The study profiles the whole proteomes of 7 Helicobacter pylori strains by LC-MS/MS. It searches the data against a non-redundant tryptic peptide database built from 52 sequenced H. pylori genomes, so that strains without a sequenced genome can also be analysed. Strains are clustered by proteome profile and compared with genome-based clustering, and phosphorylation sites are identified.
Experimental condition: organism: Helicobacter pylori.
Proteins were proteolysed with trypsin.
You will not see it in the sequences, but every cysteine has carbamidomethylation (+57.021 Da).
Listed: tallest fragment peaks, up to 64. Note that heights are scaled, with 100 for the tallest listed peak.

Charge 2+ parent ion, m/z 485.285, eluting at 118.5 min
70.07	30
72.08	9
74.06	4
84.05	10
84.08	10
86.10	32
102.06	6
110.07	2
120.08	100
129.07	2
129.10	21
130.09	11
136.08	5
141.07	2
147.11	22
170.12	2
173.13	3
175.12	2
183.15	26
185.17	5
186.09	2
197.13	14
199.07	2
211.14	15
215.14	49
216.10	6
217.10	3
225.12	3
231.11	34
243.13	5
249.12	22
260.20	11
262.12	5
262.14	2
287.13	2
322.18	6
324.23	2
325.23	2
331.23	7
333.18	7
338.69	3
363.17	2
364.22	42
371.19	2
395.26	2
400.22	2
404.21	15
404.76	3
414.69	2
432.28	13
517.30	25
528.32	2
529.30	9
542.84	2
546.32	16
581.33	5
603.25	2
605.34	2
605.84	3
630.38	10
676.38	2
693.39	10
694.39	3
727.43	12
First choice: ELPLLAADK (99%)
Calculated monoisotopic mass: 968.5542 Da; Matched intensity: 48%; Cleavages seen: 7 of 8; From protein: Membrane protein insertase YidC (yidC, O25989); Residues: 128-136; Protein's organism: Helicobacter pylori; Observed mass: 968.555 Da; Residues whose order the peaks leave open: E1-L2
Fragment matches:
m/z 215.14: a2
m/z 364.22: y7^2+
m/z 86.10: Imm-L/I
m/z 70.07: Imm-P
m/z 517.30: y5
m/z 147.11: y1
m/z 129.10: y1-18
m/z 404.21: y4
m/z 727.43: y7
m/z 130.09: y1-17
m/z 84.05: Imm-E-18
m/z 84.08: Imm-K-17
m/z 630.38: y6
m/z 333.18: y3
m/z 102.06: a1
m/z 322.18: b3-18
m/z 581.33: internal-PLLAAD
m/z 243.13: b2
m/z 225.12: b2-18
m/z 395.26: internal-PLLA
m/z 371.19: internal-LAAD
m/z 262.14: y2
m/z 324.23: internal-LPL